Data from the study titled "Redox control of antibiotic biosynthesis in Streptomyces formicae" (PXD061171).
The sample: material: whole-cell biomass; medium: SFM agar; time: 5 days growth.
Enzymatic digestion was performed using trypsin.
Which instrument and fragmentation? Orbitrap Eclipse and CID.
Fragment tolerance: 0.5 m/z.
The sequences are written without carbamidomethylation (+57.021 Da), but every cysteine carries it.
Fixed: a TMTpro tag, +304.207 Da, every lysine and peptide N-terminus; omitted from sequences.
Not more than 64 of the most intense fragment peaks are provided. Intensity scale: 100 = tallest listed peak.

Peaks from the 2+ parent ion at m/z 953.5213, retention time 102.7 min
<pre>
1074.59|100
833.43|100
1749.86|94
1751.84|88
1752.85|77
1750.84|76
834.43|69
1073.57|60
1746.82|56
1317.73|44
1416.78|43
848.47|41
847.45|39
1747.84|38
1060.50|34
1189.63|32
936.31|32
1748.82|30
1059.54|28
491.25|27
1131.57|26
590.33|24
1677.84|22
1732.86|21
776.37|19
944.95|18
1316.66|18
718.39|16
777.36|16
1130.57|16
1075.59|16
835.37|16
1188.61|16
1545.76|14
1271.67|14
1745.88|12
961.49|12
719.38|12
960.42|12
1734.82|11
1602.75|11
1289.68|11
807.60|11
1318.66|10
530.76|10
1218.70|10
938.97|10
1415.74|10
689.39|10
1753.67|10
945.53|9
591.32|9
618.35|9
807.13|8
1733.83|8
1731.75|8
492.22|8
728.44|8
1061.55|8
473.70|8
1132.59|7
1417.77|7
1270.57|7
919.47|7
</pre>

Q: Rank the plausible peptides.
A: GEVQDLIASAWSAVR
Confidence: 99%
Also possible: none close

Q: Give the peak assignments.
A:
m/z 618.35: y5
m/z 689.39: y6
m/z 776.37: y7
m/z 847.45: y8
m/z 960.42: y9
m/z 1073.57: y10
m/z 1188.61: y11
m/z 1316.66: y12
m/z 1415.74: y13
m/z 491.25: b2
m/z 590.33: b3
m/z 718.39: b4
m/z 833.43: b5
m/z 1059.54: b7
m/z 1130.57: b8
m/z 1270.57: b10-H2O
m/z 1271.67: b10-NH3
m/z 492.22: b2 isotope
m/z 591.32: b3 isotope
m/z 834.43: b5 isotope

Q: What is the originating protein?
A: Putative membrane protein (KY5_3025c, A0A291Q993), residues 354 to 368.

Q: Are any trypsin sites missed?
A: There are none.

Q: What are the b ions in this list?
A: b2, b3, b4, b5, b7 and b8.